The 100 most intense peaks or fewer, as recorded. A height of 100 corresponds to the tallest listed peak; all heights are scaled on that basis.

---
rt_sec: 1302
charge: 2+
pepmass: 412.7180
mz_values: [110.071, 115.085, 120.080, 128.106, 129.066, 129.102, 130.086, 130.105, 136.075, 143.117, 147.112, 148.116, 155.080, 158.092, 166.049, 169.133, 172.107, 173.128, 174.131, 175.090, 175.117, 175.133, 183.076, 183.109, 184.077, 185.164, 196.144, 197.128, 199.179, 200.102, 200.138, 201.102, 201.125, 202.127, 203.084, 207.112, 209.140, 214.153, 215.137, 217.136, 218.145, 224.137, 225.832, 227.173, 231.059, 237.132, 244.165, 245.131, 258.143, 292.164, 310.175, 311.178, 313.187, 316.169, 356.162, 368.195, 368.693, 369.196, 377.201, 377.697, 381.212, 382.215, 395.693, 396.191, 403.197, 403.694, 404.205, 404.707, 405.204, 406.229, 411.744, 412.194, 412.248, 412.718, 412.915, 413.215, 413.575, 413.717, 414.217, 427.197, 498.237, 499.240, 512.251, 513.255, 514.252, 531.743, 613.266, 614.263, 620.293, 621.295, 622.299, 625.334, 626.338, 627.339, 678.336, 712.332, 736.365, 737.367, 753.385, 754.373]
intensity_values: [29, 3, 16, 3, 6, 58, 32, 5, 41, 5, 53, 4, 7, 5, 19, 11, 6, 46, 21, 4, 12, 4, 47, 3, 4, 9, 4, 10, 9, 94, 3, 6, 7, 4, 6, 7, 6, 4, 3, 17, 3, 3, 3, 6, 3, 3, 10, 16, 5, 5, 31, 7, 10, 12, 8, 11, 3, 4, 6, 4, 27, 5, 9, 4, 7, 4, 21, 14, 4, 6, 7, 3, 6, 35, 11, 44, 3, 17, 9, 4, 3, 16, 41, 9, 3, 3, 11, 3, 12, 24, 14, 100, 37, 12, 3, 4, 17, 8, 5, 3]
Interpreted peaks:
147.112  y1
310.175  y2
381.212  y3
512.251  y4
625.334  y5
377.201  y6 2+
200.102  b2
313.187  b3
129.102  y1-H2O
130.086  y1-NH3
292.164  y2-H2O
736.365  y6-NH3
183.076  b2-NH3
427.197  b4-NH3
498.237  b5-NH3
172.107  a2
404.205  parent-NH3 2+
412.718  parent 2+
175.090  MA-CO internal
203.084  MA internal
217.136  IM-CO internal
245.131  IM internal
316.169  IMA internal
136.075  Y immonium
130.105  y1-H2O 13C
148.116  y1 13C
184.077  b2-NH3 13C
311.178  y2 13C
382.215  y3 13C
404.707  parent-NH3 2+ 13C
405.204  parent-NH3 2+ 13C2
513.255  y4 13C
626.338  y5 13C
627.339  y5 13C2
737.367  y6-NH3 13C
Top candidate: AQIMAYK (confidence 0.99)
Explained intensity: 59%; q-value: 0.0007; Protein: SWI/SNF-related matrix-associated actin-dependent regulator of chromatin subfamily A member 4 (SMARCA4, P51532); Protein's organism: Homo sapiens; Stretches of unproven order: none

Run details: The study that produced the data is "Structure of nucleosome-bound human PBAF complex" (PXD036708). The sample comes from Homo sapiens. Sample details: strain: Expi293F; material: purified recombinant PBAF complex bound to acetylated nucleosome; treatment: DSS cross-linking with ADP-BeF3. The proteins were cleaved with trypsin. The mass spectrometer used was Q Exactive, with HCD as the fragmentation method.